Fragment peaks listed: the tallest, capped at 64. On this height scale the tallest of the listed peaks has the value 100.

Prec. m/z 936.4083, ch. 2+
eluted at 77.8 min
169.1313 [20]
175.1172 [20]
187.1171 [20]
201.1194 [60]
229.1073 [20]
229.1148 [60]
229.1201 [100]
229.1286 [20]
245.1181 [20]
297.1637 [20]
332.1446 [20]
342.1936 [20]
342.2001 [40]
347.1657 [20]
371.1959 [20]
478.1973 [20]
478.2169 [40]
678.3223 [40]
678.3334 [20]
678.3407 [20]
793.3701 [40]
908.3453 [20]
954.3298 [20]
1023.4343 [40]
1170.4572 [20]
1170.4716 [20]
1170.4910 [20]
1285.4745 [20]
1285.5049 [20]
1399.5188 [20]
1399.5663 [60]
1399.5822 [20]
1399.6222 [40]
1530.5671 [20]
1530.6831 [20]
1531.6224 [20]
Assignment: DIIMNDFDDDTVMGDR, probability 99%
Modifications: none; Monoisotopic mass: 1870.7713 Da; Error: +16.4 ppm; Intensity explained: 42%; Backbone bonds with an ion: 9 of 15; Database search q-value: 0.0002; From protein: CobW C-terminal domain-containing protein (CHLRE_09g406983v5, A0A2K3DFC4); Position in protein: 200-215; Species: Chlamydomonas reinhardtii; Observed mass: 1870.802 Da; Order taken from the database: D1-I2, F7-D10, T11-V12, G14-D15
Labelled peaks:
175.1172,y(1)
201.1194,a(2)
229.1201,b(2)
342.2001,b(3)
347.1657,y(3)
478.2169,y(4)
678.3223,y(6)
1170.4716,y(10)
1285.5049,y(11)
1399.5663,y(12)
1530.5671,y(13)

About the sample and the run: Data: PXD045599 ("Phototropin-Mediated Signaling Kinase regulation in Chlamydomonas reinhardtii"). Species: Chlamydomonas reinhardtii. Peptides were produced with trypsin as the protease. Acquisition instrument: TripleTOF 5600.